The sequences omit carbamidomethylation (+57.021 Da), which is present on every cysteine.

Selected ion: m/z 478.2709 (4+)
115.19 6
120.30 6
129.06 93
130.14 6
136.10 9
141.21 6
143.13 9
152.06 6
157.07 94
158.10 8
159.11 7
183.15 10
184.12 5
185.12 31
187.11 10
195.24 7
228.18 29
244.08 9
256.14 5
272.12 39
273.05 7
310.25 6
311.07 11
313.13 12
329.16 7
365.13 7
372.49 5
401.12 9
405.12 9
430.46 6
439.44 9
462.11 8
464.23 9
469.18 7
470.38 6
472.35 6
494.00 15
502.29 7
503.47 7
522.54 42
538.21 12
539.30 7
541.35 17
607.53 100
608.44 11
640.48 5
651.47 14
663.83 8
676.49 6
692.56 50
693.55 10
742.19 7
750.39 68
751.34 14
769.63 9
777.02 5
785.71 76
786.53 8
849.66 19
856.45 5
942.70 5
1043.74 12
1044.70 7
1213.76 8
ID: GVALADGIGLGHVVLHEPR (prob. 99%)
PTMs: none; Molecular formula: C85H140N26O24; Theoretical neutral mass: 1909.0534 Da; Error: +0.6 ppm; Intensity explained: 67%; Cleavages seen: 14 of 18; From protein: phosphoenolpyruvate--protein phosphotransferase (ptsP, A0A2N9AWY4); Position in protein: 184-202; Observed mass: 1909.054 Da
Marked peaks:
115.19 6 none
120.30 6 none
129.06 93 a2
130.14 6 none
136.10 9 none
141.21 6 none
143.13 9 none
152.06 6 none
157.07 94 b2
158.10 8 none
159.11 7 none
183.15 10 none
184.12 5 none
185.12 31 none
187.11 10 none
195.24 7 none
228.18 29 b3
244.08 9 none
256.14 5 none
272.12 39 y2
273.05 7 none
310.25 6 none
311.07 11 none
313.13 12 none
329.16 7 none
365.13 7 none
372.49 5 none
401.12 9 y3
405.12 9 none
430.46 6 none
439.44 9 none
462.11 8 y13(3+)
464.23 9 none
469.18 7 none
470.38 6 none
472.35 6 none
494.00 15 y8(2+)
502.29 7 none
503.47 7 none
522.54 42 y9(2+)
538.21 12 y4
539.30 7 none
541.35 17 none
607.53 100 y11(2+)
608.44 11 none
640.48 5 none
651.47 14 y5
663.83 8 y12(2+)
676.49 6 none
692.56 50 y13(2+)
693.55 10 none
742.19 7 none
750.39 68 y6
751.34 14 y6 13C
769.63 9 none
777.02 5 none
785.71 76 y15(2+)
786.53 8 none
849.66 19 y7
856.45 5 none
942.70 5 none
1043.74 12 y9
1044.70 7 y9 13C
1213.76 8 y11

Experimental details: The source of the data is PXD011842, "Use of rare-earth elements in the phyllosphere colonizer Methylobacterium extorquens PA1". The sample derives from Methylorubrum extorquens PA1. The sample: strain: PA1; material: bacterial cells. Proteolysis: trypsin. Fragmentation: HCD; instrument: Orbitrap Fusion. The fragment scans are low resolution (about ±0.5 m/z).